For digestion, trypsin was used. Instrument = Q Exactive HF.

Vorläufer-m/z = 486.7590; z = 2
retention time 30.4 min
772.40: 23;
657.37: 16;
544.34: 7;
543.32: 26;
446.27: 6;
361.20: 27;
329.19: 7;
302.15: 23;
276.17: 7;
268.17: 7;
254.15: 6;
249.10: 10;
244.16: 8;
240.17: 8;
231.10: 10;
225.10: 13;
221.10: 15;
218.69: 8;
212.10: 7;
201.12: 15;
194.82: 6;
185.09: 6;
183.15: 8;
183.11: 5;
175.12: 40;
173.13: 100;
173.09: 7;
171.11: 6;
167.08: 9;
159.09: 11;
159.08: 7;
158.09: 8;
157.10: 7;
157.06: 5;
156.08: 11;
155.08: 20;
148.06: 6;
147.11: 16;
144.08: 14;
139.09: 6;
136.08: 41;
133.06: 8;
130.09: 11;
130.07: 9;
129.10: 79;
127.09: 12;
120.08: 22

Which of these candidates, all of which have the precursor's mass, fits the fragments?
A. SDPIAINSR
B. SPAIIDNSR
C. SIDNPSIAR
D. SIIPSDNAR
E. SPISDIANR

Choose C, SIDNPSIAR. Number of matched b and y ions: 1 for A, 2 for B, 6 for C, 3 for D and 2 for E.

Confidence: 99%
Annotation: 175.12 [y1], 446.27 [y4], 543.32 [y5], 657.37 [y6], 772.40 [y7], 201.12 [b2], 158.09 [y1-17], 183.11 [b2-18], 173.13 [a2]